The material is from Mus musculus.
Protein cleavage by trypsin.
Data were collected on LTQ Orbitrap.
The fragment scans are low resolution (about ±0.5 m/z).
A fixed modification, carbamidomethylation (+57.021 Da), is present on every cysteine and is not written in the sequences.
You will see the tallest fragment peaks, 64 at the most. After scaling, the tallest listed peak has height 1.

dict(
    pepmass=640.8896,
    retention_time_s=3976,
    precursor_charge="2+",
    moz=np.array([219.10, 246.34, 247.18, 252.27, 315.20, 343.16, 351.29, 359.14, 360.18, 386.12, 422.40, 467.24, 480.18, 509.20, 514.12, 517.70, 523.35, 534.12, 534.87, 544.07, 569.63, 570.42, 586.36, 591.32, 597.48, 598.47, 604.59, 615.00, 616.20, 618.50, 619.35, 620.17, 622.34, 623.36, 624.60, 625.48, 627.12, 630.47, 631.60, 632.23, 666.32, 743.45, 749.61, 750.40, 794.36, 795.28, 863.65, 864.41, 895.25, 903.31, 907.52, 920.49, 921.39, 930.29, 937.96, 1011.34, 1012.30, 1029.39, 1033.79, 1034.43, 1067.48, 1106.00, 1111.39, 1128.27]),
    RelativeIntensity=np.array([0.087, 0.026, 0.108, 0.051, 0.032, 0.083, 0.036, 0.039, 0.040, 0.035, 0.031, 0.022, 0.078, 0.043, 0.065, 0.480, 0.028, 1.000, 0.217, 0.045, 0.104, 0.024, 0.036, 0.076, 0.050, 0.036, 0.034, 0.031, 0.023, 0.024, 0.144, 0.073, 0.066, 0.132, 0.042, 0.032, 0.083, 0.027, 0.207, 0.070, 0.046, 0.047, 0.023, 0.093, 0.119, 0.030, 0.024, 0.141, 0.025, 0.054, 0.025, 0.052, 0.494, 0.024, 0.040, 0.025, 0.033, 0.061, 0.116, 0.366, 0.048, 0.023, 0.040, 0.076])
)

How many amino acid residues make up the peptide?
12 residues in total.

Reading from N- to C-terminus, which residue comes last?
It is lysine (K).

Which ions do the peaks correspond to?
ion	m/z
y2 +VK[+6.0201]	252.27
y3 +V	351.29
y5 +TA	523.35
y7 +LN	750.40
y8 +N	864.41
y9 +G	921.39
y10 +I	1034.43
y10^2+	517.70
b2 +VF	247.18
b3 +I	360.18
b9	930.29
b10 +V	1029.39
y6-H2O	619.35
y9-H2O	903.31
b3-NH3	343.16
b5-NH3	514.12
b6-NH3	627.12
b10-H2O	1011.34
b11-NH3	1111.39
a2	219.10
parent-H2O^2+	631.60

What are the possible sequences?
VFIGNLNTAVVK[+6.0201], probability 99%

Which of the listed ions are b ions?
b2, b3, b9 and b10.

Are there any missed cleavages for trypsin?
No site was missed.

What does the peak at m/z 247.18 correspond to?
The identity of the m/z 247.18 peak is b2: the first 2 residues (VF), charge 1+.

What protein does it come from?
RNA-binding protein Raly (Raly, Q64012), residues 23 to 34.